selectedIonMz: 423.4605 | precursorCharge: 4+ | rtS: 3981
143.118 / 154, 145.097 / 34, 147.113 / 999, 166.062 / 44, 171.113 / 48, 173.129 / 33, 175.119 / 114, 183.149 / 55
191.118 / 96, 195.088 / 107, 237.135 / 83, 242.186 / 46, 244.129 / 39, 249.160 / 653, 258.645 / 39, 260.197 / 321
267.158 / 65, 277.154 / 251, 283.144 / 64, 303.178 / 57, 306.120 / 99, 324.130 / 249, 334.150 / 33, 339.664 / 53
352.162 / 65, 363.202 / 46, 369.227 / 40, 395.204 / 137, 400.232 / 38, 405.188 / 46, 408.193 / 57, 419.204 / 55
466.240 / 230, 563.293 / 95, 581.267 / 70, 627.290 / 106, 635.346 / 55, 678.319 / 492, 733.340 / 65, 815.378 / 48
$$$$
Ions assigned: 175.119 [y1], 303.178 [y3], 466.240 [y4], 581.267 [y5], 678.319 [y6], 339.664 [y6++], 815.378 [y7], 408.193 [y7++], 171.113 [b2], 143.118 [a2], 419.204 [precursor-NH3++++], 352.162 [internal DVH]
Candidate sequences: {"AVKN(+0.98)FTDVHPDYGAR": "high"}
Mods: deamidation on N4 | Elemental formula: C75H111N21O24 | Matched intensity: 27% | Cleavages seen: 7 of 14 | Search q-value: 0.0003 | Source protein: Catalase (Cat, P04762) | Observed mass: 1689.813 Da | Residues the ladder does not order: A1-V2, K3-V8, G13-A14

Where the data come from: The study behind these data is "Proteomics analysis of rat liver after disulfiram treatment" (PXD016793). This one is from Rattus norvegicus. The study asks how long-term dietary disulfiram changes the liver proteome in relation to its anti-obesity effects. Male Sprague-Dawley rats were fed standard diet alone or supplemented with a low or high dose of disulfiram for 12 weeks (8 per group). Livers were analysed by label-free proteomics. Sample details: strain: Sprague-Dawley; material: liver; treatment: none (standard diet alone); dose: 0 mg/kg body weight; medium: standard diet; time: 12 weeks. Proteins were cut into peptides with trypsin. Mass spectrometer Q Exactive, fragmentation HCD.